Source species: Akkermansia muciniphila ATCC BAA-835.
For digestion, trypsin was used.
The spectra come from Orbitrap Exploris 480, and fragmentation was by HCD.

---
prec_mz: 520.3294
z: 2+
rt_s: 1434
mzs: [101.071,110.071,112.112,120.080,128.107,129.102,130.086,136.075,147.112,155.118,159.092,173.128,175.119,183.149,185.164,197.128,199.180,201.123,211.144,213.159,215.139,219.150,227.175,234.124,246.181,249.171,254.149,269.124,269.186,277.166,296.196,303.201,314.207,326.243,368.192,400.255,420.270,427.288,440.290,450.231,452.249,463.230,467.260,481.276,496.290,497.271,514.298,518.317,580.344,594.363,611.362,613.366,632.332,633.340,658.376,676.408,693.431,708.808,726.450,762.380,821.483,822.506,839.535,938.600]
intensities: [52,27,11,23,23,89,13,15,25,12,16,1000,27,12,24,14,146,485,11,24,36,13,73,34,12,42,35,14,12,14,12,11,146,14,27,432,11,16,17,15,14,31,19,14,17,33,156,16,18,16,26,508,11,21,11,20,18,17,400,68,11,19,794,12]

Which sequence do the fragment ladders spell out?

Precursor m/z 520.3294 at 2+ works out to 1038.644 Da neutral mass.

From a start of water plus a proton (19.018), the y ions read from the C-terminal end:
y1 147.112: +128.094 = K
y2 246.181: +99.069 = V
y3 303.201: +57.020 = G
y4 400.255: +97.054 = P
y5 514.298: +114.043 = N
y6 613.366: +99.068 = V
y7 726.450: +113.084 = L/I
y8 839.535: +113.085 = L/I
y9 938.600: +99.065 = V
Gap from the last y ion to MH+: 101.05 = T

The b series goes from the N-terminus, and its starting value is a proton (1.007):
b2 201.123: +200.116 = a mass that would fit L/I + S, or T + V
b3 314.207: +113.084 = L/I
b4 427.288: +113.081 = L/I

The matching sequence is TVLIVNPGVK, which has a calculated mass of 1038.644 Da. These steps cannot tell L from I.

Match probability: 99%
Marked peaks: y1-H2O+ (129.102); y1-NH3+ (130.086); y1+ (147.112); a2+ (173.128); int(VL-CO) (185.164); int(LI-CO) (199.180); b2+ (201.123); int(VL) (213.159); int(LI) (227.175); y2+ (246.181); int(PGV) (254.149); int(NPG) (269.124); b3-H2O+ (296.196); y3+ (303.201); b3+ (314.207); int(VLI) (326.243); int(VNPG) (368.192); y4+ (400.255); y8++ (420.270); b4+ (427.288); y5-NH3+ (497.271); y5+ (514.298); y6+ (613.366); y7+ (726.450); y8-NH3+ (822.506); y8+ (839.535); y9+ (938.600)